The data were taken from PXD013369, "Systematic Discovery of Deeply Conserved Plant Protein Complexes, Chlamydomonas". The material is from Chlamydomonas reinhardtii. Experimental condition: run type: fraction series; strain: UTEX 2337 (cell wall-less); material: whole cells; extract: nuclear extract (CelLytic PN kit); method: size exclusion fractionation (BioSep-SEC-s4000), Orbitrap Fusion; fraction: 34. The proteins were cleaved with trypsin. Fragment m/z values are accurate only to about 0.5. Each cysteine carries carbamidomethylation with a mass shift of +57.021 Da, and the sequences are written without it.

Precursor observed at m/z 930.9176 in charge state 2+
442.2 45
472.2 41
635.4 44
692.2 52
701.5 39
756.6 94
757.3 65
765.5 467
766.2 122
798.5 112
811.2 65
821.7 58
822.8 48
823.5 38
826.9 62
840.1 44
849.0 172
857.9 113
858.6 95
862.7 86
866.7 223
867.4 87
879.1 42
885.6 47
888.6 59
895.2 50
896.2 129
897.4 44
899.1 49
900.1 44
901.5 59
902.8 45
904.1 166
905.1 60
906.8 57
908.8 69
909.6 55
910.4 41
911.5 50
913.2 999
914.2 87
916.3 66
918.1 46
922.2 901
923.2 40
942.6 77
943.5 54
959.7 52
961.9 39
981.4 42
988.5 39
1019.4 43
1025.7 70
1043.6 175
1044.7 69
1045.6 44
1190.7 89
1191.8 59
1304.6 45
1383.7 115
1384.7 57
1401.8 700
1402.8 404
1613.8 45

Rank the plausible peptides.
ESDKPNFTGSYYSHTK
Certainty: 99%
Also possible: none found

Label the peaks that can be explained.
922.2 [prec-H2O²⁺]; 1401.8 [y12]; 765.5 [y13²⁺]; 1402.8 [y12+i]; 866.7 [y15²⁺]; 1043.6 [y9]; 849.0 [b15-H2O²⁺]; 1383.7 [y12-H2O]; 798.5 [y6]; 756.6 [y13-H2O²⁺]; 1190.7 [y10]; 942.6 [y8]; 1025.7 [y9-H2O]; 1044.7 [y9+i]; 1191.8 [y10+i]; 901.5 [b8-H2O]; 943.5 [y8+i]; 885.6 [y7]; 1304.6 [y11]; 442.2 [b4-H2O]; 1613.8 [b14]; 635.4 [y5]; 701.5 [y12²⁺]